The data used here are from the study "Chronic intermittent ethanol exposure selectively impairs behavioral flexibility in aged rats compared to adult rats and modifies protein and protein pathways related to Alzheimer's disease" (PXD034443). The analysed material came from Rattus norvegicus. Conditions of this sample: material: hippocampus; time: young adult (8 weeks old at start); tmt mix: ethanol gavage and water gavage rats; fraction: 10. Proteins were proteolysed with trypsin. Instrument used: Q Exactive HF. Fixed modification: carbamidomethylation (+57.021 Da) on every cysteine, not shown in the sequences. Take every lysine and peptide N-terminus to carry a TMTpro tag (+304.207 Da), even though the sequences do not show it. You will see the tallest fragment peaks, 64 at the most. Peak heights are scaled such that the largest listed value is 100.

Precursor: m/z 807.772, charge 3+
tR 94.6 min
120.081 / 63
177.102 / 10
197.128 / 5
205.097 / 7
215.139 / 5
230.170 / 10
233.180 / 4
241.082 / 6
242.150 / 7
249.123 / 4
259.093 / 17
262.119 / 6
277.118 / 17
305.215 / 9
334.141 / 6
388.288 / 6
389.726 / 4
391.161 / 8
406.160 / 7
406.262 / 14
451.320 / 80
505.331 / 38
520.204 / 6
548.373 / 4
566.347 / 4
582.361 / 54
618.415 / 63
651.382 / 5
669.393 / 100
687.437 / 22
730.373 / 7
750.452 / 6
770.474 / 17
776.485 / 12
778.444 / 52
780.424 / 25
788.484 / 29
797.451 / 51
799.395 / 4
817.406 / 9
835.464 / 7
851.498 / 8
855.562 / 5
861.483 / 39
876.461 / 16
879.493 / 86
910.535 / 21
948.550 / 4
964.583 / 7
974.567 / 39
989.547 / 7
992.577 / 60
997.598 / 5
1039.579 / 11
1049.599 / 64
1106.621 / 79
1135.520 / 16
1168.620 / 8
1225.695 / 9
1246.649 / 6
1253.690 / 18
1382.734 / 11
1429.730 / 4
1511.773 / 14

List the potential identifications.
  TVLCTLGGFEELQSMK (confidence 99%)

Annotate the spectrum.
669.393 y3, 879.493 b5, 451.320 y1, 1106.621 b8, 1049.599 b7, 120.081 immonium F, 618.415 b3, 992.577 b6, 582.361 y2, 778.444 b4, 797.451 y4, 861.483 b5-18, 974.567 b6-18, 505.331 b2, 780.424 y4-17, 910.535 y5, 1253.690 b9, 277.118 internal FE, 259.093 internal EE, 1511.773 b11, 406.262 b1, 1382.734 b10, 1039.579 y6, 177.102 internal GF-28, 305.215 tag ion, 1225.695 a9, 1168.620 y7, 851.498 a5, 391.161 internal GGFE, 205.097 internal GF, 964.583 a6, 406.160 internal FEE, 242.150 internal LQ, 262.119 internal GGF, 241.082 internal EE-18, 750.452 a4, 334.141 internal GFE, 651.382 y3-18, 215.139 internal TL, 197.128 internal TL-18, 1429.730 y10, 249.123 internal FE-28

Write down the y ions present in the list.
y1, y2, y3, y4, y5, y6, y7 and y10.

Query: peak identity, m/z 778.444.
The identity of the m/z 778.444 peak is b4: the first 4 residues (TVLC), charge 1+.

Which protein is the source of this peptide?
Striatin-interacting protein 1 (Strip1, G3V8E2), residues 348 to 363.